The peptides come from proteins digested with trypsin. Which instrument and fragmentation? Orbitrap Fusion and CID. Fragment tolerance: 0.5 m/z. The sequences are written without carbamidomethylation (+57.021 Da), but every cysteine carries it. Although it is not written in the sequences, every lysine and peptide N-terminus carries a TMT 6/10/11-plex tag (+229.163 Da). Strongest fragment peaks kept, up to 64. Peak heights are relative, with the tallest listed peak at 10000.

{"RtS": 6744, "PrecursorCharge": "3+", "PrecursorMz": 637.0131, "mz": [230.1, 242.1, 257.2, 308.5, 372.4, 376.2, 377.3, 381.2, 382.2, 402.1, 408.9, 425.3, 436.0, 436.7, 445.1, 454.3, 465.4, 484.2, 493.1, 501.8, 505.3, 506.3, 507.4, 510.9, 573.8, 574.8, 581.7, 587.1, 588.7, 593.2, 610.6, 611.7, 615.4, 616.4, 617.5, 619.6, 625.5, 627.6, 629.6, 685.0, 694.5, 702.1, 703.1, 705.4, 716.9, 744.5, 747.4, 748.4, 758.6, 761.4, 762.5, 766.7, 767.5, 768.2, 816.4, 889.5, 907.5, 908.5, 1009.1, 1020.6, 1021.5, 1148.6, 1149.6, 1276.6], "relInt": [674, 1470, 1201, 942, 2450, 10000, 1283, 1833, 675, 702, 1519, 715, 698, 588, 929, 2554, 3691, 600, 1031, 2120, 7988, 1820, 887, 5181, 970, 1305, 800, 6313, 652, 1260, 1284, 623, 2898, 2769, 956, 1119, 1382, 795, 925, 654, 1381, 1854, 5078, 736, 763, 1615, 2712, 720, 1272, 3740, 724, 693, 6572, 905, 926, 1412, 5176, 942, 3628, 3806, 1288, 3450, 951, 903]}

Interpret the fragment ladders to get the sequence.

Precursor record: m/z 637.0131 | charge 3+ | neutral mass 1908.017 Da.

y series, C-terminal residue first, counted from water plus a proton (19.018):
y1 376.2: +357.2 = K(+229.16)
y2 505.3: +129.1 = E
y4 761.4: +256.1 = tentatively Q + Q
y5 889.5: +128.1 = Q
The whole peptide (MH+) lies 1019.5 above the last y ion, matching a gap of unknown composition

Take a proton (1.007) as the start and read the b series from the N-terminus:
b(n) 747.4: +746.4 = possibly C(+57.02) + K(+229.16), after taking off the terminal +229.16 (order not shown)
b(n) 907.5: +160.1 = C(+57.02)
b(n) 1020.6: +113.1 = L/I
b(n) 1148.6: +128.0 = Q
b(n) 1276.6: +128.0 = Q
Gap from the last b ion to MH+ - H2O: 614.4 = a gap of unknown composition

Given the precursor mass, the b ion at 1276.6 and the y ion at 505.3 break bonds that are 128.1 apart: Q

Putting the steps together: [746.4]CLQQQEK. This is not a full sequence. L stands for leucine or isoleucine, which have the same mass.

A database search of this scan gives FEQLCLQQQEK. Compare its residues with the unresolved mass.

746.4: [TMT6plex]-FEQL, 746.417 by calculation
Peptide mass: 1908.018 Da (calculated).

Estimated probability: 0.99
Peak identities: 376.2 = y1, 381.2 = y4++, 445.1 = y5++ or b5-H2O++, 454.3 = b5++, 501.8 = y6++ or b6-H2O++, 505.3 = y2, 510.9 = b6++, 574.8 = b7++, 615.4 = y3-H2O, 703.1 = b9++, 744.5 = y4-NH3, 747.4 = b4, 748.4 = b4 M+1, 758.6 = b10-H2O++ or y10-NH3++, 761.4 = y4, 762.5 = y4 M+1, 889.5 = y5, 907.5 = b5, 908.5 = b5 M+1, 1020.6 = b6, 1021.5 = b6 M+1, 1148.6 = b7, 1149.6 = b7 M+1, 1276.6 = b8